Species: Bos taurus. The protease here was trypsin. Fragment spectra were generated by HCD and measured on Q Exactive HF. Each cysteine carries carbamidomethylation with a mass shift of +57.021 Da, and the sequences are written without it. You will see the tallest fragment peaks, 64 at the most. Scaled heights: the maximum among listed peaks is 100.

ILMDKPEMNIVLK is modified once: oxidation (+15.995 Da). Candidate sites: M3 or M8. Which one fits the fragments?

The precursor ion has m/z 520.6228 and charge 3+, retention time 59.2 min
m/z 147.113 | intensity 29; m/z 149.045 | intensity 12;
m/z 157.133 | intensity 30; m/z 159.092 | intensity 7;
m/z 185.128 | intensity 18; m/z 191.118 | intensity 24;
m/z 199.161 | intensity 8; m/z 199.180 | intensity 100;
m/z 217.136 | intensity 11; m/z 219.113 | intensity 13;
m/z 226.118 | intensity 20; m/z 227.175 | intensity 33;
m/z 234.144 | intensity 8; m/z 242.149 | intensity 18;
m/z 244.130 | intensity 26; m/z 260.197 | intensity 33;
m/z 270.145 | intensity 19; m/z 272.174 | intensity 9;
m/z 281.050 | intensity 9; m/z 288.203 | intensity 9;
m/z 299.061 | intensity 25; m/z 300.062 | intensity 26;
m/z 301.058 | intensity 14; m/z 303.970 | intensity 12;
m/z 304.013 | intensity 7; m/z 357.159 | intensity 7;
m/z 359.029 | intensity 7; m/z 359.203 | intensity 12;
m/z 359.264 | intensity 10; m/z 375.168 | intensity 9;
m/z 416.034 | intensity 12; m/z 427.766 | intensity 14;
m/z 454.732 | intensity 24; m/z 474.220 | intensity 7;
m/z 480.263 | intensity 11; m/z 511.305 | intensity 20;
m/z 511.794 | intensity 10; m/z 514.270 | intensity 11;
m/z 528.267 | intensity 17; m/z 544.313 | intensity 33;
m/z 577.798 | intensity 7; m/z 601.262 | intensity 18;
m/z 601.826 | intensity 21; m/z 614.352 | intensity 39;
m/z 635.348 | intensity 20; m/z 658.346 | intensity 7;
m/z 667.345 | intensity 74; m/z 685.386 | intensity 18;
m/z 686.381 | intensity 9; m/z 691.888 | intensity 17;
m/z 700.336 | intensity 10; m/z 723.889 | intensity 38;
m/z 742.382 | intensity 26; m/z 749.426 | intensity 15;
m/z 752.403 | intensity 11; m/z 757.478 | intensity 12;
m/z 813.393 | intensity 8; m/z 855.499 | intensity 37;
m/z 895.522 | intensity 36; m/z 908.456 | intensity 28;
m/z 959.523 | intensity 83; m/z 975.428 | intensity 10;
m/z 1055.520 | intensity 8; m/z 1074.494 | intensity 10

M8 fits y(9)++ at 544.313, y(10)++ at 601.826 and y(8) at 959.523; the alternative, M3, fails to. Site assignment: M8 (ILMDKPEM(+15.99)NIVLK).

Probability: 99%
Explained peaks: 147.113: y(1), 260.197: y(2), 359.264: y(3), 959.523: y(8), 480.263: y(8)++, 544.313: y(9)++, 601.826: y(10)++, 667.345: y(11)++, 723.889: y(12)++, 227.175: b(2), 895.522: y(8)-CH4SO, 635.348: y(11)-CH4SO++, 658.346: y(11)-H2O++, 691.888: y(12)-CH4SO++, 199.180: a(2), 375.168: int(MDK), 601.262: int(PEM(+15.99)NI), 700.336: int(PEM(+15.99)NIV)
Looks chimeric with: ALGLAPGELAK, 2+, precursor 520.31. Ions: 185.128: b(2), 242.149: b(3), 614.352: y(6), 685.386: y(7), 855.499: y(9)